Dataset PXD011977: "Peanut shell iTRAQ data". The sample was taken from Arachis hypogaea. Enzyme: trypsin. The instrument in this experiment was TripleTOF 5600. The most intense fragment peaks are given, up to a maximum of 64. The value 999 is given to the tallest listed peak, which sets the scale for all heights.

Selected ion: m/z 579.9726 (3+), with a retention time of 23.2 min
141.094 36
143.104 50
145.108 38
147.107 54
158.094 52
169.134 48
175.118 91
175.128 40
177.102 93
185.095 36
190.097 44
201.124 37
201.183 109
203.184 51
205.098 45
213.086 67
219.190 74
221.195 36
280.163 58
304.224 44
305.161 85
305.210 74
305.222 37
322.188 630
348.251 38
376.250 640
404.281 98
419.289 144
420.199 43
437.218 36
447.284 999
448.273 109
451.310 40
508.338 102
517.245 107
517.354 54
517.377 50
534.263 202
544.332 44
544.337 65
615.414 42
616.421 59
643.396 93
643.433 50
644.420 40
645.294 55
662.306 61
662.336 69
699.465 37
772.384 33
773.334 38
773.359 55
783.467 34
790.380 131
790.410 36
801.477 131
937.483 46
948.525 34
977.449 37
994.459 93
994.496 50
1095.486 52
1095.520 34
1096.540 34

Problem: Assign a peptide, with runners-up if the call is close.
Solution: {"(itraq8)-AAPVTGFQQPDFR": 0.99}

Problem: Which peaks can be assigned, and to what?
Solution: 175.12: y1+ | 322.19: y2+ | 437.22: y3+ | 534.26: y4+ | 662.34: y5+ | 790.38: y6+ | 994.46: y8+ | 1095.52: y9+ | 376.25: b1+ | 447.28: b2+ | 544.34: b3+ | 643.40: b4+ | 801.48: b6+ | 158.09: y1-NH3+ | 305.16: y2-NH3+ | 517.25: y4-NH3+ | 645.29: y5-NH3+ | 772.38: y6-H2O+ | 773.36: y6-NH3+ | 977.45: y8-NH3+ | 783.47: b6-H2O+ | 348.25: a1+ | 419.29: a2+ | 615.41: a4+ | 201.12: VT internal | 213.09: PD internal | 305.21: tag ion

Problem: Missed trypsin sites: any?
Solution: No site was missed.